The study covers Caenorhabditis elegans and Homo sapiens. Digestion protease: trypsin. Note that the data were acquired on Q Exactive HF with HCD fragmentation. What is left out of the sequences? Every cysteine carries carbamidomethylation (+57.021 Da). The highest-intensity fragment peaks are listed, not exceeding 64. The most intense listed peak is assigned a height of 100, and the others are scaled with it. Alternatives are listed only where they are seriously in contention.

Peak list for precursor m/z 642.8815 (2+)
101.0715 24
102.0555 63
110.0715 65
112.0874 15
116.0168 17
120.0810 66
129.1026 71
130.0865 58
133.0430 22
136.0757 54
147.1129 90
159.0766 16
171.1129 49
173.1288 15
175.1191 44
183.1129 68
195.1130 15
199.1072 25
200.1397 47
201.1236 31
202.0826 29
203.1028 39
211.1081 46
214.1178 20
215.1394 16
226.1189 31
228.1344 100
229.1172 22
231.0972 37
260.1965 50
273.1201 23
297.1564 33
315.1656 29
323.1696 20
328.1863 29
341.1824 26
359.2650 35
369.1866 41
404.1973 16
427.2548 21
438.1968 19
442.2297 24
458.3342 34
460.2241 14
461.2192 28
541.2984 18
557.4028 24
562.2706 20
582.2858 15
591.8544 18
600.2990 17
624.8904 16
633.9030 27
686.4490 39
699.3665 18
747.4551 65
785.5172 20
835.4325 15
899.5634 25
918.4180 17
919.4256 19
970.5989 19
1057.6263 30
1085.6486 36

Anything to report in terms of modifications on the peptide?
No reportable modification.

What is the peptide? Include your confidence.
LNSANVEVVVIK
Estimated confidence: 99%

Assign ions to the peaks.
{"102.0555": "immonium E", "129.1026": "y1-H2O", "130.0865": "y1-NH3", "147.1129": "y1", "200.1397": "a2", "211.1081": "b2-NH3", "228.1344": "b2", "260.1965": "y2", "273.1201": "internal NSA", "297.1564": "b3-H2O", "315.1656": "b3", "328.1863": "internal VEV", "359.2650": "y3", "427.2548": "internal VEVV", "442.2297": "internal NVEV", "458.3342": "y4", "557.4028": "y5", "582.2858": "b6-NH3", "686.4490": "y6", "785.5172": "y7", "899.5634": "y8", "970.5989": "y9", "1057.6263": "y10"}